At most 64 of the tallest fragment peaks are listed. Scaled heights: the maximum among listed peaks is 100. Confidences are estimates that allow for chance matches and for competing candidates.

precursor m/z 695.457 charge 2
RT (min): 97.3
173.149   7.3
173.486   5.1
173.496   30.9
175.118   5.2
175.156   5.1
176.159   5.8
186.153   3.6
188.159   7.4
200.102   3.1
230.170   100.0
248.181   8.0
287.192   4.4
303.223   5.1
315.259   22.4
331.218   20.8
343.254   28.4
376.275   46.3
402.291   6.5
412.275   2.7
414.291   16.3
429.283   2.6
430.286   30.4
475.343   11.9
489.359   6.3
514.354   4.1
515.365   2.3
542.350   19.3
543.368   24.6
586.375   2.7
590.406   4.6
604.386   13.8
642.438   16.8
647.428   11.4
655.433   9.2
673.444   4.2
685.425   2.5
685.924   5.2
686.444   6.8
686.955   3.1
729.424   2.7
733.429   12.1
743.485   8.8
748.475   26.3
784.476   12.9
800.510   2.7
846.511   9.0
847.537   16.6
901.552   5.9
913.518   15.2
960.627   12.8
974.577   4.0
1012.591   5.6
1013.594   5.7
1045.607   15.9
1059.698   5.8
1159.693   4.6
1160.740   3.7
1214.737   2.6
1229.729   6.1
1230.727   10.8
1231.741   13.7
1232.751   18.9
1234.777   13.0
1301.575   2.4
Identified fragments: y1 +K(+229.16) = 376.275; y2 +I = 489.359; y3 +T = 590.406; y4 +G = 647.428; y5 +T = 748.475; y6 +V = 847.537; y7 +L = 960.627; y8 +V = 1059.698; b1 +(+229.16)-T = 331.218; b2 +V = 430.286; b3 +L = 543.368; b4 +V = 642.438; b5 +T = 743.485; b6 +G = 800.510; b7 +T = 901.552; b2-H2O = 412.275; a1 = 303.223; a2 = 402.291; parent-H2O++ = 686.444; tag ion = 230.170
Candidates:
  (+229.16)-TVLVTGTIK(+229.16) (confident, 99%)
Monoisotopic mass: 1388.9008 Da; Intensity explained: 48%; Bonds covered: 8 of 8; Protein: Superoxide dismutase [Cu-Zn] (SOD1, P04178); Organism: Sus scrofa; Observed mass: 1388.899 Da; Stretches of unproven order: none
Likely also present: (+229.16)-IAQLEEVK(+229.16) (2+), giving b2 = 414.291; y2 = 475.343; b3 = 542.350; y3 = 604.386; b4 = 655.433; y4 = 733.429; b5 = 784.476; y5 = 846.511; b6 = 913.518; y6 = 974.577; b7 = 1012.591; y7 = 1045.607

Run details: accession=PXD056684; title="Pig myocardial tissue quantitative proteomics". The specimen is from Sus scrofa domesticus. Sample details: strain: Large White; material: myocardial tissue. Peptides were produced with trypsin as the protease. Run on Orbitrap Fusion, fragmented with HCD.